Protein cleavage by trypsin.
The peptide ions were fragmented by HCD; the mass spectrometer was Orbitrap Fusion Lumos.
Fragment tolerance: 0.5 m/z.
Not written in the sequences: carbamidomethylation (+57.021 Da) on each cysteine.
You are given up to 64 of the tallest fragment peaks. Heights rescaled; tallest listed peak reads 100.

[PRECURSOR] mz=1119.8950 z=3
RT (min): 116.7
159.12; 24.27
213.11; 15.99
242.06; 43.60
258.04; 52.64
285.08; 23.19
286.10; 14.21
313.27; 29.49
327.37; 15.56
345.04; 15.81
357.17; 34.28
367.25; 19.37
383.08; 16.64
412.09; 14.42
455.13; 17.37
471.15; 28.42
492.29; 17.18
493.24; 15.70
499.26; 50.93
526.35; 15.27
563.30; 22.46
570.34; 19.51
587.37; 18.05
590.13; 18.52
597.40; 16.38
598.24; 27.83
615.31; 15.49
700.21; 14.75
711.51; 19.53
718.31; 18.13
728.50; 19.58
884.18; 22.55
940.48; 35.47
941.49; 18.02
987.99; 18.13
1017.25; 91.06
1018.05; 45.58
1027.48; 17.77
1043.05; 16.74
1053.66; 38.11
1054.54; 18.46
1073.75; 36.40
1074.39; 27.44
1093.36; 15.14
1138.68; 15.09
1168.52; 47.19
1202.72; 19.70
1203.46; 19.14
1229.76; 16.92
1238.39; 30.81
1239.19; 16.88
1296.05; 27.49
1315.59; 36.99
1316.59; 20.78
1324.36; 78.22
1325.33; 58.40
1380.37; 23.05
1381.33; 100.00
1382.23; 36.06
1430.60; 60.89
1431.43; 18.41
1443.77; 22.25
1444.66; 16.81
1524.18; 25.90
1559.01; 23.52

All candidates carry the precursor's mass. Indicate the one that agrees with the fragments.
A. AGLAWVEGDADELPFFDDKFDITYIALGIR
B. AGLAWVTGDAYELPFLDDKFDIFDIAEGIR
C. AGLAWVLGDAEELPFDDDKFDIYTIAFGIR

The answer is C. Matching b and y ions: 10 for A, 11 for B and 24 for C.

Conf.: firm
What each peak is:
159.12,immonium W
242.06,b3
285.08,a4
313.27,b4
345.04,y3
471.15,a5 or y8(2+)
492.29,y4
499.26,b5
563.30,y5
570.34,a6
598.24,b6
711.51,b7
940.48,y8
941.49,y8+i
1017.25,y17(2+)
1053.66,y9
1054.54,y9+i
1073.75,y18(2+)
1168.52,y10
1202.72,y20(2+)
1238.39,y21(2+)
1296.05,y22(2+)
1315.59,y11
1316.59,y11+i
1324.36,y23(2+)
1430.60,y25(2+)
1443.77,y12
1444.66,y12+i
1559.01,y27(2+) or y13